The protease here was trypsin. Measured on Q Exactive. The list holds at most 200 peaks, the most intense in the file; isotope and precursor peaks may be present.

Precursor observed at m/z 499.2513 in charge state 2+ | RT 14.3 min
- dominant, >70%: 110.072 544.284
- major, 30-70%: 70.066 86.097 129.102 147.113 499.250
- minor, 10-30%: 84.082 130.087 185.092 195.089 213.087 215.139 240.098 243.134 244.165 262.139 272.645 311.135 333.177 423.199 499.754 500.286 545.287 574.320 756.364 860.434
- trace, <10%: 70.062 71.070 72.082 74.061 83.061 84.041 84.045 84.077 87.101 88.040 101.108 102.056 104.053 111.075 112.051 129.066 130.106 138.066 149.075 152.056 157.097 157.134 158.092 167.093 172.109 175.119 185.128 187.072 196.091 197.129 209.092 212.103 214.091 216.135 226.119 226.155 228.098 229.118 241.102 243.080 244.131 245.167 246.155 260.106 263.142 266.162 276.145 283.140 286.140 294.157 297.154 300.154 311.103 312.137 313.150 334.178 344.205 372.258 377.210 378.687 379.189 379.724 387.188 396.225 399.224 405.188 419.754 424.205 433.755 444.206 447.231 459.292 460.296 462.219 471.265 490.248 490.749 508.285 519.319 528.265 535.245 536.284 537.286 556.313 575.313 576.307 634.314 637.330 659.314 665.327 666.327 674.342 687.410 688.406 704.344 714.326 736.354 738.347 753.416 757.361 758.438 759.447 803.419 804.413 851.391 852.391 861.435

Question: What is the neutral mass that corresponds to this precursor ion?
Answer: Multiplying (m/z − 1.00728) by 2 gives a neutral mass of 996.488 Da.

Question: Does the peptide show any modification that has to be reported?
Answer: No, none to report.

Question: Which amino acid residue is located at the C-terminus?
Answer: K = lysine.

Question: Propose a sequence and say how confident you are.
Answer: HGVEIEADK
How sure: near certain
Competing matches: none close

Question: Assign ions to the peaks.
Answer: [(72.082, "V immonium"), (84.045, "E-H2O immonium"), (84.082, "K-NH3 immonium"), (86.097, "L/I immonium"), (87.101, "L/I immonium isotope"), (88.040, "D immonium"), (101.108, "K immonium"), (102.056, "E immonium"), (110.072, "H immonium"), (111.075, "H immonium isotope"), (129.102, "y1-H2O"), (130.087, "y1-NH3"), (130.106, "y1-H2O isotope"), (147.113, "y1"), (157.097, "internal GV"), (167.093, "a2"), (187.072, "internal AD"), (195.089, "b2"), (196.091, "b2 isotope"), (212.103, "b4++"), (215.139, "internal EI-CO"), (229.118, "internal VE"), (243.134, "internal EI"), (244.131, "y2-H2O"), (262.139, "y2"), (263.142, "y2 isotope"), (266.162, "a3"), (276.145, "b3-H2O"), (286.140, "internal GVE"), (294.157, "b3"), (333.177, "y3"), (334.178, "y3 isotope"), (399.224, "internal GVEI"), (405.188, "b4-H2O"), (423.199, "b4"), (424.205, "b4 isotope"), (444.206, "y4-H2O"), (462.219, "y4"), (490.248, "precursor-H2O++"), (490.749, "precursor-H2O++ isotope"), (499.250, "precursor++"), (499.754, "precursor++ isotope"), (508.285, "a5"), (536.284, "b5"), (537.286, "b5 isotope"), (637.330, "a6"), (665.327, "b6"), (666.327, "b6 isotope"), (704.344, "y6"), (736.354, "b7"), (803.419, "y7"), (851.391, "b8"), (852.391, "b8 isotope"), (860.434, "y8"), (861.435, "y8 isotope")]

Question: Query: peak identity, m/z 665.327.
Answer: It is b6 at m/z 665.327: the first 6 residues (HGVEIE), charge 1+.